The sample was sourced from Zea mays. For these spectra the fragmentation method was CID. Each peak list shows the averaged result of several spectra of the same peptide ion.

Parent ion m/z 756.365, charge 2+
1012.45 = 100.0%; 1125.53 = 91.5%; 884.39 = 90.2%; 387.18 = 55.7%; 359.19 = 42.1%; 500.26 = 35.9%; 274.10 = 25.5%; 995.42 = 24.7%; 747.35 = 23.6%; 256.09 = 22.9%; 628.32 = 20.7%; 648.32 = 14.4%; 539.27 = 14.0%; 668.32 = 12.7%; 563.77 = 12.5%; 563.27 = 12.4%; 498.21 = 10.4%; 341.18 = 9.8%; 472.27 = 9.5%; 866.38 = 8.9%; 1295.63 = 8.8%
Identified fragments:
y5+: 539.27
y6+ +E: 668.32
y8+ +ES: 884.39
y9+ +Q: 1012.45
y10+ +L: 1125.53
y10++: 563.27
y12+ +GI: 1295.63
y12++: 648.32
b3+ +DTG: 274.10
b4+ +I: 387.18
b5+ +L: 500.26
b6+ +Q: 628.32
y8-H2O+: 866.38
y9-NH3+: 995.42
y9-NH3++: 498.21
b3-H2O+: 256.09
a4+: 359.19
a5+: 472.27
p-H2O++: 747.35
y10++ isotope: 563.77
Ranking:
1. DTGILQESESSFAK, secure
Intensity explained: 98%; Bonds covered: 7 of 13; Stretches of unproven order: D1-T2, E7-S8, S10-K14